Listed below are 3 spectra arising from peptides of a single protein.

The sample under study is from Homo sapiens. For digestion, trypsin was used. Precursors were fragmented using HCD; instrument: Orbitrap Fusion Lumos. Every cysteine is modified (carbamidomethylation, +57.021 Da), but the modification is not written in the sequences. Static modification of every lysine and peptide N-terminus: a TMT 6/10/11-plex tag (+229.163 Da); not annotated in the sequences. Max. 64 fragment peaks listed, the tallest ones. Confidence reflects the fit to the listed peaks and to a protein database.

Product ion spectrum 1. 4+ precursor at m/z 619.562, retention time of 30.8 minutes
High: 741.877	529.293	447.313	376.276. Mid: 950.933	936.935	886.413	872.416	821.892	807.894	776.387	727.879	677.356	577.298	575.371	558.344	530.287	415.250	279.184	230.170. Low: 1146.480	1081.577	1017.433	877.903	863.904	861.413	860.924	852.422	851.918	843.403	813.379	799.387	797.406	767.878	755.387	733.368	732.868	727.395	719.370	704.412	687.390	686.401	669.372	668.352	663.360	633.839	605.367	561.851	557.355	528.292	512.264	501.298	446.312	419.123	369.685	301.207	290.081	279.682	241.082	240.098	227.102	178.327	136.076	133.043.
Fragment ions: 376.276 -> y1, 447.313 -> y2, 575.371 -> y3, 704.412 -> y4, 860.924 -> y12^2+, 301.207 -> b1, 415.250 -> b2, 529.293 -> b3, 755.387 -> b5, 577.298 -> b8^2+, 633.839 -> b9^2+, 677.356 -> b10^2+, 741.877 -> b11^2+, 821.892 -> b12^2+, 886.413 -> b13^2+, 950.933 -> b14^2+, 558.344 -> y3-NH3, 686.401 -> y4-H2O, 687.390 -> y4-NH3, 851.918 -> y12-H2O^2+, 512.264 -> b3-NH3, 668.352 -> b10-H2O^2+, 732.868 -> b11-H2O^2+, 733.368 -> b11-NH3^2+, 813.379 -> b12-NH3^2+, 877.903 -> b13-NH3^2+, 501.298 -> a3, 727.395 -> a5, 227.102 -> internal PE, 290.081 -> internal EC, 419.123 -> internal ECE, 133.043 -> imm(C(cam)), 230.170 -> whole tag, 852.422 -> y12-H2O^2+ M+1
Peptide: ANNPEQNRLSECEEQAK
Match confidence: 99%

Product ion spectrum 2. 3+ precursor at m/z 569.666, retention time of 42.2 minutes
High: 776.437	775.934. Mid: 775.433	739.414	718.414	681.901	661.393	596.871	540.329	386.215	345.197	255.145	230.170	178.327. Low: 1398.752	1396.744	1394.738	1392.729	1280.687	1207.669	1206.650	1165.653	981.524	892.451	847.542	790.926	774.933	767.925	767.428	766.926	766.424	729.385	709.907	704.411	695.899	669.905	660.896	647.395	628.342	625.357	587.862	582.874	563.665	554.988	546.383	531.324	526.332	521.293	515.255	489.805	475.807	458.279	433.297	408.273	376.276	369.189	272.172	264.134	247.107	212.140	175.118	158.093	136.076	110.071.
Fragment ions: 175.118 -> y1, 272.172 -> y2, 386.215 -> y3, 515.255 -> y4, 628.342 -> y5, 729.385 -> y6, 892.451 -> y7, 625.357 -> y8^2+, 681.901 -> y9^2+, 345.197 -> b1, 458.279 -> b2, 408.273 -> b3^2+, 489.805 -> b4^2+, 540.329 -> b5^2+, 596.871 -> b6^2+, 661.393 -> b7^2+, 718.414 -> b8^2+, 158.093 -> y1-NH3, 255.145 -> y2-NH3, 369.189 -> y3-NH3, 531.324 -> b5-H2O^2+, 587.862 -> b6-H2O^2+, 709.907 -> b8-NH3^2+, 563.665 -> parent-H2O^3+, 136.076 -> imm(Y), 230.170 -> whole tag
Peptide: DLKYTIENPR
Match confidence: 99%

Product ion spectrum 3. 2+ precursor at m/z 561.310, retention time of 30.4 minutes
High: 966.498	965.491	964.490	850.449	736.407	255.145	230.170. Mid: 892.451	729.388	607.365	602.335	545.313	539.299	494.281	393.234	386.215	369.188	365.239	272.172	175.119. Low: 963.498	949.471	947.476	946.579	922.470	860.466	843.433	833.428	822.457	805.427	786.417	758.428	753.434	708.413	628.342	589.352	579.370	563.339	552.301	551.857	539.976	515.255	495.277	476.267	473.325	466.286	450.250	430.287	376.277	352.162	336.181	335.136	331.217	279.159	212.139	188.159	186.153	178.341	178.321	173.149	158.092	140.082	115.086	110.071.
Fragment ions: 175.119 -> y1, 272.172 -> y2, 386.215 -> y3, 515.255 -> y4, 628.342 -> y5, 729.388 -> y6, 393.234 -> b1, 494.281 -> b2, 607.365 -> b3, 736.407 -> b4, 850.449 -> b5, 158.092 -> y1-NH3, 255.145 -> y2-NH3, 369.188 -> y3-NH3, 476.267 -> b2-H2O, 589.352 -> b3-H2O, 833.428 -> b5-NH3, 365.239 -> a1, 466.286 -> a2, 579.370 -> a3, 708.413 -> a4, 822.457 -> a5, 552.301 -> parent-H2O^2+, 230.170 -> whole tag
Peptide: YTIENPR
Match confidence: 99%

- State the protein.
  Staphylococcal nuclease domain-containing protein 1 (SND1, Q7KZF4).

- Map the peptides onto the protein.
  ANNPEQNRLSECEEQAK (141-157), DLKYTIENPR (175-184), YTIENPR (178-184).

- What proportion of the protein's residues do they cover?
  3%, that is 27 of 910 residues.